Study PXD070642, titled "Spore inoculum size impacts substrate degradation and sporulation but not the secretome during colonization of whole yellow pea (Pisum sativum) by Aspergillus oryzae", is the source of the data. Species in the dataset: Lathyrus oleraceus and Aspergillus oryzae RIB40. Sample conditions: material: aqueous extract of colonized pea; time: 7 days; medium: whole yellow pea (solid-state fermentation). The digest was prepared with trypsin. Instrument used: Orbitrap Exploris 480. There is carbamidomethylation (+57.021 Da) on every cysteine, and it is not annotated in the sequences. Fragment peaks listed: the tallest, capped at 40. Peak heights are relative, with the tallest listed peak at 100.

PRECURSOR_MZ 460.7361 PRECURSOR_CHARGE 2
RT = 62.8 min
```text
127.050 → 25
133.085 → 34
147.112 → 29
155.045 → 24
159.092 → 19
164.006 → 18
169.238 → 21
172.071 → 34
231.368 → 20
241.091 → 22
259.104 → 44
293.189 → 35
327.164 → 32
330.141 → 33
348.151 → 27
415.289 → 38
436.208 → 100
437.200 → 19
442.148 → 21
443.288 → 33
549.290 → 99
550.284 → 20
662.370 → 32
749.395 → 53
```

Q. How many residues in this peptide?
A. The peptide is 9 residues long.

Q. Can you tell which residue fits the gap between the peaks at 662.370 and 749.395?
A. Gap of 87.025 observed, consistent with residue mass 87.032 for serine (S).

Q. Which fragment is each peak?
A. {"y1": 147.112, "y4": 436.208, "y5": 549.290, "y6": 662.370, "y7": 749.395, "b2": 172.071, "b3": 259.104, "b2-NH3": 155.045, "b3-H2O": 241.091}

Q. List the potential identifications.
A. {"GNSLISSDK": "99%"}

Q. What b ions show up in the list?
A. b2 and b3.

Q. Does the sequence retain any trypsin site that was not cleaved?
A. No missed cleavages.

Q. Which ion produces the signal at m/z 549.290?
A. m/z: 549.290 | Ion: y5 | Description: the last 5 residues (ISSDK), charge 1+

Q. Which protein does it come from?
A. glucan 1,4-alpha-glucosidase (AO090003000321, Q2ULP9, Aspergillus oryzae), residues 166 to 174.